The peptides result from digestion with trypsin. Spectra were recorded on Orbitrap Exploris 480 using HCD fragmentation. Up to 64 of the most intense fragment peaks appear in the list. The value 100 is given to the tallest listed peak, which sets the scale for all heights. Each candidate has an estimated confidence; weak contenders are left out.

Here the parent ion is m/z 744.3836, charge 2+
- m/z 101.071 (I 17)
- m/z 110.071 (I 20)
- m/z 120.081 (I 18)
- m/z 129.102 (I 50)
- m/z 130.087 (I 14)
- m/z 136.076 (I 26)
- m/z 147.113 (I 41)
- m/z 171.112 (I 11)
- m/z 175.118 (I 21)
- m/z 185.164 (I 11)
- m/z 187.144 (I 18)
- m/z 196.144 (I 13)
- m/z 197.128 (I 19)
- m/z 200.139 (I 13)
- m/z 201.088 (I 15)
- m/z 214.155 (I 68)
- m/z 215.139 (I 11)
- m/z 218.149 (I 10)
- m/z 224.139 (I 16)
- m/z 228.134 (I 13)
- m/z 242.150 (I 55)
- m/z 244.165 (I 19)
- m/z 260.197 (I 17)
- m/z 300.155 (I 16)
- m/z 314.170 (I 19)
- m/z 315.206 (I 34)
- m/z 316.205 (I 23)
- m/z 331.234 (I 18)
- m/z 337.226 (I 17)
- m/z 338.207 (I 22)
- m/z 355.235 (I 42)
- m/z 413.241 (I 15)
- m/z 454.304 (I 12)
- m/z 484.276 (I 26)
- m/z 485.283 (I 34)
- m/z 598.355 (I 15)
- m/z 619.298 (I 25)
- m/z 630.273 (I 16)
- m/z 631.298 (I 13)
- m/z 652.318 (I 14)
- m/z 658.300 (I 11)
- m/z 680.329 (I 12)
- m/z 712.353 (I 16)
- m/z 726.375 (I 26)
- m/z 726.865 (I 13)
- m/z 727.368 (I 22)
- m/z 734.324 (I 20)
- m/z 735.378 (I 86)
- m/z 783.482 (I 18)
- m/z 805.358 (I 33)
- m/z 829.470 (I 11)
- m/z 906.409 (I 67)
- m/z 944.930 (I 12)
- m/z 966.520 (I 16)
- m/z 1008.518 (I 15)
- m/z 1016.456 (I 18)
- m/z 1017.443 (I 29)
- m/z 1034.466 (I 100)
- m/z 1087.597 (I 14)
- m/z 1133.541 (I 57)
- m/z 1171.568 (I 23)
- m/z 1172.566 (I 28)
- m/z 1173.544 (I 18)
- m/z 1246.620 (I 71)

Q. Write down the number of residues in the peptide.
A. Peptide length = 13 residues.

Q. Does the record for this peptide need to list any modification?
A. Yes, it is modified: carbamidomethylation on C11.

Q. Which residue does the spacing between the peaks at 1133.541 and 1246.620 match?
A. Observed difference: 113.079. Matching residue: leucine or isoleucine (L/I). Residue mass: 113.084.

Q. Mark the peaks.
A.
175.118	y1 +R
619.298	y5
734.324	y6 +D
805.358	y7 +A
906.409	y8 +T
1034.466	y9 +Q
1133.541	y10 +V
1246.620	y11 +L
242.150	b2 +QI
355.235	b3 +L
454.304	b4 +V
1016.456	y9-H2O
1017.443	y9-NH3
224.139	b2-H2O
337.226	b3-H2O
338.207	b3-NH3
101.071	a1
214.155	a2
735.378	prec-H2O 2+
200.139	internal VQ-CO
228.134	internal VQ

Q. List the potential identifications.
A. QILVQTADNLC(+57.02)GR
Confidence: secure, 99%

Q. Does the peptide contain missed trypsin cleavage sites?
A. None present.

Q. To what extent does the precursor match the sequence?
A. The mass error is -2.4 ppm, as the calculated m/z is 744.3854.

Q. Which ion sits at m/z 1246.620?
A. You are looking at y11 at m/z 1246.620, which corresponds to the last 11 residues (LVQTADNLCGR), charge 1+.